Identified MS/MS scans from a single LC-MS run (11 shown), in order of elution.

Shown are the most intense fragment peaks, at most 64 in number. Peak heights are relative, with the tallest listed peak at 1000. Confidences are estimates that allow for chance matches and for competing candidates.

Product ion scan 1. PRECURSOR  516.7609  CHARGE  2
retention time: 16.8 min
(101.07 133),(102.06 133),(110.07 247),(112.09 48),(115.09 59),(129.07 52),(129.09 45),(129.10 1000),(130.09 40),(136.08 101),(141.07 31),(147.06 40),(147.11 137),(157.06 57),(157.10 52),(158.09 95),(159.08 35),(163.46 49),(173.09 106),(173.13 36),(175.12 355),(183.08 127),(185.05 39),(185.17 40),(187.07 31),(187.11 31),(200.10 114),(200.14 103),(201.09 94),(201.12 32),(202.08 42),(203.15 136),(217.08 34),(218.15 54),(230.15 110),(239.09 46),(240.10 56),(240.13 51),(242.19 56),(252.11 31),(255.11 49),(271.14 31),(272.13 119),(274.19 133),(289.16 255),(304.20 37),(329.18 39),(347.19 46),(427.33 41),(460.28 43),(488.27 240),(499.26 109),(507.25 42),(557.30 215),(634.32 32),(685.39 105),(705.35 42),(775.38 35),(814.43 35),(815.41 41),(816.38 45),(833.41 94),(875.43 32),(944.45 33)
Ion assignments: 147.11 y1 +K; 218.15 y2 +A; 347.19 y3 +E; 460.28 y4 +I; 634.32 y5 +C[+71.0371]; 705.35 y6 +A; 833.41 y7 +Q; 200.10 b2 +AQ; 129.10 y1-H2O; 130.09 y1-NH3; 200.14 y2-H2O; 201.12 y2-NH3; 329.18 y3-H2O; 815.41 y7-H2O; 816.38 y7-NH3; 944.45 y8-NH3; 183.08 b2-NH3; 101.07 immonium Q; 102.06 immonium E
Potential peptides:
1. AQQAC[+71.0371]IEAK (prob. 90%)

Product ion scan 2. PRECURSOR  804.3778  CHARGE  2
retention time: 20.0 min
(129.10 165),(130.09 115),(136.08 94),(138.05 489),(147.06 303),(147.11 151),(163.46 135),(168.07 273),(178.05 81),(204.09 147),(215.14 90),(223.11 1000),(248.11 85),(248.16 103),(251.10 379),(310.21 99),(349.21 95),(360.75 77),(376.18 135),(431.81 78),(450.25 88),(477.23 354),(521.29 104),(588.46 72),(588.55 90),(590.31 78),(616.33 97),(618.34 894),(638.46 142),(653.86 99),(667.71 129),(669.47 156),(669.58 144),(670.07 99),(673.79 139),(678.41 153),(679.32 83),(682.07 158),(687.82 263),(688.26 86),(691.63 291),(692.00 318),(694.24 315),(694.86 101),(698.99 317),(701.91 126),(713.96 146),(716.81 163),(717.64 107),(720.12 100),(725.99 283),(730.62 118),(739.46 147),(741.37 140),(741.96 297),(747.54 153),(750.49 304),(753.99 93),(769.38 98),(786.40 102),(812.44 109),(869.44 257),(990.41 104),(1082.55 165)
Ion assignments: 147.11 y1 +K; 248.16 y2 +T; 349.21 y3 +T; 450.25 y4 +T; 521.29 y5 +A; 618.34 y6 +P; 869.44 y8 +NH; 1082.55 y10 +NV; 679.32 y12^2 +TC[+71.0371]; 251.10 b2 +SY; 990.41 b8; 129.10 y1-H2O; 130.09 y1-NH3; 223.11 a2; 136.08 immonium Y
Potential peptides:
1. SYTC[+71.0371]NVNHPATTTK (prob. 90%)

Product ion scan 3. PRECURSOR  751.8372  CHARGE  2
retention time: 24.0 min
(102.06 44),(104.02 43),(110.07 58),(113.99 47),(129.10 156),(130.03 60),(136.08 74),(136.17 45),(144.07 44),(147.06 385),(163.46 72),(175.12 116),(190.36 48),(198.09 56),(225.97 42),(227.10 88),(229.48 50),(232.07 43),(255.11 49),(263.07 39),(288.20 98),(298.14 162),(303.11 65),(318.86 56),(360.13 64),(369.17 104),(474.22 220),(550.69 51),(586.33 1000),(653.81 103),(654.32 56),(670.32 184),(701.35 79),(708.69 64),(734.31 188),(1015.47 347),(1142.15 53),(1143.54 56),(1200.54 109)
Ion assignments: 175.12 y1 +R; 288.20 y2 +L; 586.33 y5 +PNS; 701.35 y6 +D; 1015.47 y9 +GQE; 1143.54 y10 +Q; 1200.54 y11 +G; 303.11 b3 +GAC[+71.0371]; 360.13 b4 +G; 232.07 internal-C[+71.0371]G; 102.06 immonium E
Potential peptides:
1. GAC[+71.0371]GQGQEDPNSLR (prob. 90%)

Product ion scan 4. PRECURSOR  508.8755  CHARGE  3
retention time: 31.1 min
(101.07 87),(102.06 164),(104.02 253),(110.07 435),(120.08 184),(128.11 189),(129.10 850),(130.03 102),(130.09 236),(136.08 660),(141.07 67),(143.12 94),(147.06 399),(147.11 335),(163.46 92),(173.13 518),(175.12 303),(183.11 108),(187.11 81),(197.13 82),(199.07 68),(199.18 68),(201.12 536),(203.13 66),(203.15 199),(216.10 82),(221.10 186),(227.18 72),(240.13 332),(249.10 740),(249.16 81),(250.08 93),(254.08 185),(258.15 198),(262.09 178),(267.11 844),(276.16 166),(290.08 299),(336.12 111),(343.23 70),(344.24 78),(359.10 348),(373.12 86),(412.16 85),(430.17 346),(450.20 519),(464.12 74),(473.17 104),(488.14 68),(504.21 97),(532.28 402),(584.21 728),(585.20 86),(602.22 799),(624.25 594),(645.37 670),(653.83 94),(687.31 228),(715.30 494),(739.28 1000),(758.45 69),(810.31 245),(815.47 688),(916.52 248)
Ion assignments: 147.11 y1 +K; 276.16 y2 +E; 450.20 y3 +C[+71.0371]; 624.25 y4 +C[+71.0371]; 739.28 y5 +D; 810.31 y6 +A; 267.11 b2 +EH; 430.17 b3 +Y; 602.22 b5 +GD; 715.30 b6 +L; 129.10 y1-H2O; 130.09 y1-NH3; 258.15 y2-H2O; 249.10 b2-H2O; 412.16 b3-H2O; 584.21 b5-H2O; 102.06 a1; 687.31 a6; 262.09 internal-DC[+71.0371]-CO; 290.08 internal-DC[+71.0371]; 336.12 internal-YGD; 473.17 internal-HYGD; 110.07 immonium H; 136.08 immonium Y
Potential peptides:
1. EHYGDLADC[+71.0371]C[+71.0371]EK (prob. 90%)

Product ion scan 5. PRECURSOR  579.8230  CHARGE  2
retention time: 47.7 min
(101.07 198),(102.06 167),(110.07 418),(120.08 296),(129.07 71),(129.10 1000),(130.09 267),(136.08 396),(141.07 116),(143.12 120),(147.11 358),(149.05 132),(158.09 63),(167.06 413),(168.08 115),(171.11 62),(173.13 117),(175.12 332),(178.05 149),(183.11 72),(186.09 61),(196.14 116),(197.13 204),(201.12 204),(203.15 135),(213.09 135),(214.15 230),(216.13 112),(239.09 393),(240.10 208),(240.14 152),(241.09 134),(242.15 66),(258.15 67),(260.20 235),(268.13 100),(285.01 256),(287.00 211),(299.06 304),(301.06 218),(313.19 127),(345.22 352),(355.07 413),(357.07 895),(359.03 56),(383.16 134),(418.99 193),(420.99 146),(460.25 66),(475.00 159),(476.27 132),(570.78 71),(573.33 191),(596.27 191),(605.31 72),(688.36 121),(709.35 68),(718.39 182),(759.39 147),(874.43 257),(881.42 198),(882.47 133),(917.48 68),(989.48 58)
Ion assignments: 147.11 y1 +K; 260.20 y2 +L; 476.27 y4 +TD; 605.31 y5 +E; 718.39 y6 +I; 242.15 b2 +QL; 313.19 b3 +A; 129.10 y1-H2O; 130.09 y1-NH3; 881.42 b8-H2O; 101.07 a1; 214.15 a2; 102.06 immonium E
Potential peptides:
1. QLAQIETDLK (prob. 99%)
Mods: none | Elemental formula: C50H87N13O18 | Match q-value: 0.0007

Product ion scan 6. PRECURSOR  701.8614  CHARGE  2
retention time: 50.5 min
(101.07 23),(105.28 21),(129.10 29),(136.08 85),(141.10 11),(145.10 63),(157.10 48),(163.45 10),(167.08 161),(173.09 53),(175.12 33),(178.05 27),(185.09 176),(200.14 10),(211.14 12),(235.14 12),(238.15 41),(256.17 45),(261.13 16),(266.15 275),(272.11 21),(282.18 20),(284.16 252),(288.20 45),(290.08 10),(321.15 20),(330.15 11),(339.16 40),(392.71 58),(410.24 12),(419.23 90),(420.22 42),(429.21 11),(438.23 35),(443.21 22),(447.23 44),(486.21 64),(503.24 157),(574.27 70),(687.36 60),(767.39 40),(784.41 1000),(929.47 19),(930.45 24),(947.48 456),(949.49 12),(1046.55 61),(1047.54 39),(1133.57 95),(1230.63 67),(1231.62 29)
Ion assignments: 175.12 y1 +R; 503.24 y4 +PC[+71.0371]G; 574.27 y5 +A; 687.36 y6 +L; 784.41 y7 +P; 392.71 y7^2; 947.48 y8 +Y; 1046.55 y9 +V; 1133.57 y10 +S; 1230.63 y11 +P; 173.09 b2 +TA; 486.21 y4-NH3; 767.39 y7-NH3; 930.45 y8-NH3; 339.16 b4-H2O; 438.23 b5-H2O; 145.10 a2; 157.10 internal-PS-CO; 167.08 internal-PS-H2O; 185.09 internal-PS; 211.14 internal-PL; 266.15 internal-PSV-H2O; 272.11 internal-PC[+71.0371]; 282.18 internal-PLA; 284.16 internal-PSV; 447.23 internal-PSVY; 136.08 immonium Y
Potential peptides:
1. TAPSVYPLAPC[+71.0371]GR (prob. 90%)

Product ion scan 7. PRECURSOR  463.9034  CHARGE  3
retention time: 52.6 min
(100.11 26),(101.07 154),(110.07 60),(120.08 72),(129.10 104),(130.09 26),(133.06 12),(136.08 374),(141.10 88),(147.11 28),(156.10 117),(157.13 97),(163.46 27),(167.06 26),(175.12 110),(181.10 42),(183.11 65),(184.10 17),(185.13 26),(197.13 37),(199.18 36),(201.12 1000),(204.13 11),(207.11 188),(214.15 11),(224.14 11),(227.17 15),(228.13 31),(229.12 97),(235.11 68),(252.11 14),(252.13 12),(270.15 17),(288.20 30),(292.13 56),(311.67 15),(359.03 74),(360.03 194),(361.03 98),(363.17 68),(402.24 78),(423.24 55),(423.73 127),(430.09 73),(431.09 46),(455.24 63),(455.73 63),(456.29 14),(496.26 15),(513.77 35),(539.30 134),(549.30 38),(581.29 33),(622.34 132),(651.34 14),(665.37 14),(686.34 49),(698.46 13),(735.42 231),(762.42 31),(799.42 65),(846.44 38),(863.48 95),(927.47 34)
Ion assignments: 175.12 y1 +R; 288.20 y2 +I; 402.24 y3 +N; 539.30 y4 +H; 270.15 y4^2; 686.34 y5 +M[+15.9949]; 799.42 y6 +L; 927.47 y7 +Q; 581.29 y9^2 +AY; 229.12 b2 +DI; 735.42 y6-CH4SO; 863.48 y7-CH4SO; 455.73 y7-NH3^2; 549.30 y9-CH4SO^2; 201.12 a2; 157.13 internal-IA-CO; 185.13 internal-IA; 207.11 internal-AY-CO; 228.13 internal-NI; 235.11 internal-AY; 252.11 internal-HN; 292.13 internal-YQ; 363.17 internal-AYQ; 101.07 immonium Q; 110.07 immonium H; 136.08 immonium Y
Potential peptides:
1. DIAYQLM[+15.9949]HNIR (prob. 99%)
Mods: oxidation on M7 | Elemental formula: C60H96N18O18S | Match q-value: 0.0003

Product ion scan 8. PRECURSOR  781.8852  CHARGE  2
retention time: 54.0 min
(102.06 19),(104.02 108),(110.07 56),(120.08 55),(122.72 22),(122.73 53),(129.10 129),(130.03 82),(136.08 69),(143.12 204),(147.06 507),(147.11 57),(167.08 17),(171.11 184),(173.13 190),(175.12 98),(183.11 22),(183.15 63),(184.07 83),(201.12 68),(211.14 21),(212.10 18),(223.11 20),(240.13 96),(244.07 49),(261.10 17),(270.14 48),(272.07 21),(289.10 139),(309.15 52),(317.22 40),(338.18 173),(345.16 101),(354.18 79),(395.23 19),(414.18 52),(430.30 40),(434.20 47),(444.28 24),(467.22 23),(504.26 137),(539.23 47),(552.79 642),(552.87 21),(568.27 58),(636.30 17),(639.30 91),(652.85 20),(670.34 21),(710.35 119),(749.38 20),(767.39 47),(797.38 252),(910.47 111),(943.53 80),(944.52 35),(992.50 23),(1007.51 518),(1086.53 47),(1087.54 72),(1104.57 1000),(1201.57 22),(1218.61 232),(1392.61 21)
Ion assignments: 175.12 y1 +R; 338.18 y2 +Y; 467.22 y3 +E; 568.27 y4 +T; 710.35 y6 +AA; 797.38 y7 +S; 910.47 y8 +L; 1007.51 y9 +P; 504.26 y9^2; 1104.57 y10 +P; 552.79 y10^2; 1218.61 y11 +N; 171.11 b2 +GL; 345.16 b3 +C[+71.0371]; 1087.54 y10-NH3; 539.23 b5-NH3; 143.12 a2; 173.13 internal-LS-CO; 183.11 internal-LS-H2O; 183.15 internal-PL-CO; 201.12 internal-LS; 211.14 internal-PL; 212.10 internal-NP; 261.10 internal-C[+71.0371]N-CO; 289.10 internal-C[+71.0371]N; 309.15 internal-NPP; 395.23 internal-PPLS; 102.06 immonium E; 136.08 immonium Y
Potential peptides:
1. GLC[+71.0371]NPPLSAATEYR (prob. 90%)

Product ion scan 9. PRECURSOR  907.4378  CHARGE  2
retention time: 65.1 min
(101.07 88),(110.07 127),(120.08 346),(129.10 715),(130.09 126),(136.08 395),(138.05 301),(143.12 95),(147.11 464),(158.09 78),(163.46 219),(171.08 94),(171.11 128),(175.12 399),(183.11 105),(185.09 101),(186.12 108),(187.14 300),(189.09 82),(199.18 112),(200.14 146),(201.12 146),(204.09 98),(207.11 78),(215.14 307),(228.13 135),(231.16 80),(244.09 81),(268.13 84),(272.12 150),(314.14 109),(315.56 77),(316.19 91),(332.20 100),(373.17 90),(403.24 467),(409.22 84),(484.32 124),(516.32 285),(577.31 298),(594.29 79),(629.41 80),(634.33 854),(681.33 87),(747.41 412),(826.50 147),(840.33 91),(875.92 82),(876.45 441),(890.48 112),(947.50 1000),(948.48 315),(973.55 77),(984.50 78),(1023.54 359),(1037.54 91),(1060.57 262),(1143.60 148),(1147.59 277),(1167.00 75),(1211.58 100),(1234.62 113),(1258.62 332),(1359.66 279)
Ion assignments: 175.12 y1 +R; 409.22 y3 +FS; 577.31 y5 +PA; 634.33 y6 +G; 747.41 y7 +L; 876.45 y8 +E; 947.50 y9 +A; 1060.57 y10 +I; 189.09 b2 +ST; 158.09 y1-NH3; 171.08 b2-H2O; 272.12 b3-H2O; 373.17 b4-H2O; 120.08 immonium F
Potential peptides:
1. STTTTDM[+15.9949]IAELGPAFSR (prob. 99%)
Mods: oxidation on M7 | Elemental formula: C76H124N20O29S | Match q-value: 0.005

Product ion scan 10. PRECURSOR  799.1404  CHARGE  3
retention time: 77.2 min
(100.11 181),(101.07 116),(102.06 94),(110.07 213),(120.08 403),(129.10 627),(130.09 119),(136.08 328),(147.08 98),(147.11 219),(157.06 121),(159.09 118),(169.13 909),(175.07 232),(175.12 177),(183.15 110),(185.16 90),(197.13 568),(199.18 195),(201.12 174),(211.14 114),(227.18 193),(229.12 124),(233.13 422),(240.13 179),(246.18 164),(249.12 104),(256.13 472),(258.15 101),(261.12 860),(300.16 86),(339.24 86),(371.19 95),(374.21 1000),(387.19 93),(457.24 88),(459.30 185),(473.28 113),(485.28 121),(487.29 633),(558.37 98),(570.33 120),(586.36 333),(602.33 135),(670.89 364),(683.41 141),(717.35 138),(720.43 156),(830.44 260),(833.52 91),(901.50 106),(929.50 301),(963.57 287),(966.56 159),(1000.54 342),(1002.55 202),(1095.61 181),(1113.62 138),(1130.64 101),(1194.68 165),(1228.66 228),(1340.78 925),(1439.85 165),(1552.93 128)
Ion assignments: 147.11 y1 +K; 246.18 y2 +V; 901.50 y8; 1002.55 y9 +T; 1130.64 y10 +K; 1340.78 y12 +PL; 670.89 y12^2; 1439.85 y13 +V; 720.43 y13^2; 1552.93 y14 +I; 833.52 y15^2 +I; 963.57 y17^2 +PY; 175.07 b2 +SS; 371.19 b4 +VP; 129.10 y1-H2O; 130.09 y1-NH3; 1113.62 y10-NH3; 157.06 b2-H2O; 256.13 b3-H2O; 147.08 a2; 339.24 internal-PLK; 374.21 internal-PYI; 457.24 internal-PVPY; 473.28 internal-VPYI; 487.29 internal-PYII; 570.33 internal-PVPYI; 586.36 internal-PYIIV; 683.41 internal-PVPYII; 101.07 immonium Q; 102.06 immonium E; 136.08 immonium Y
Potential peptides:
1. SSVPVPYIIVPLKTGLQEVEVK (prob. 90%)
Mods: none | Elemental formula: C112H187N25O32 | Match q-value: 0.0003

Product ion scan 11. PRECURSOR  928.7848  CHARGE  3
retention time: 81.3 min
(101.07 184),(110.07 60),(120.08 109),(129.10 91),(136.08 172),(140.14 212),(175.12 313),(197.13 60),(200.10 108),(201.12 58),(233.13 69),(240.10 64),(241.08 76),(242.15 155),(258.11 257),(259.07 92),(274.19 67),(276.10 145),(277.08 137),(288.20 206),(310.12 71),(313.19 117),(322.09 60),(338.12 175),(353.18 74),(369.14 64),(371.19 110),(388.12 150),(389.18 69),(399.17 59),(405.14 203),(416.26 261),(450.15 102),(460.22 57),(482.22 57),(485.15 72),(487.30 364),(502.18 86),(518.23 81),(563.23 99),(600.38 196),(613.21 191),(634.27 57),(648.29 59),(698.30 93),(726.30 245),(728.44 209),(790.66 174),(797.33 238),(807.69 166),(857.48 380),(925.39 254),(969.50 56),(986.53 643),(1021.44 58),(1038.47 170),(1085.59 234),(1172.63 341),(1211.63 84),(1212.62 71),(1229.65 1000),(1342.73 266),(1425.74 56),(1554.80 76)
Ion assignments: 175.12 y1 +R; 288.20 y2 +L; 416.26 y3 +Q; 487.30 y4 +A; 600.38 y5 +L; 728.44 y6 +Q; 857.48 y7 +E; 986.53 y8 +E; 1085.59 y9 +V; 1172.63 y10 +S; 1229.65 y11 +G; 1342.73 y12 +I; 338.12 b2 +YC[+71.0371]; 485.15 b3 +M[+15.9949]; 613.21 b4 +Q; 726.30 b5 +L; 797.33 b6 +A; 925.39 b7 +Q; 1038.47 b8 +I; 969.50 y8-NH3; 1211.63 y11-H2O; 1212.62 y11-NH3; 1021.44 b8-NH3; 310.12 a2; 698.30 a5; 200.10 internal-AQ; 240.10 internal-QE-H2O; 242.15 internal-QL; 258.11 internal-QE; 259.07 internal-EM[+15.9949]-H2O; 276.10 internal-M[+15.9949]Q; 277.08 internal-EM[+15.9949]; 313.19 internal-QLA; 322.09 internal-C[+71.0371]M[+15.9949]; 353.18 internal-IQE-H2O; 371.19 internal-IQE; 389.18 internal-M[+15.9949]QL; 405.14 internal-QEM[+15.9949]; 450.15 internal-C[+71.0371]M[+15.9949]Q; 460.22 internal-M[+15.9949]QLA; 518.23 internal-IQEM[+15.9949]; 563.23 internal-C[+71.0371]M[+15.9949]QL; 101.07 immonium Q; 136.08 immonium Y
Potential peptides:
1. YC[+71.0371]M[+15.9949]QLAQIQEM[+15.9949]IGSVEEQLAQLR (prob. 90%)

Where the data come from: Sampled organism(s): Sus scrofa domesticus. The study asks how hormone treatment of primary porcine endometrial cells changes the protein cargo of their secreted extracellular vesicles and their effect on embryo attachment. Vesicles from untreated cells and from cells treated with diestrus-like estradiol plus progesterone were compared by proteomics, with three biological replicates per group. EVs isolated from serum-free conditioned medium of primary endometrial cells; proteins separated by 12.5% SDS-PAGE, in-gel trypsin digestion; nano-RP C18 LC (100 min gradient) on Q Exactive Plus, DDA; emPAI quantification. The sample: strain: primary endometrial cells; material: extracellular vesicles from cell culture medium; medium: DMEM without fetal bovine serum. The enzyme used for digestion was trypsin.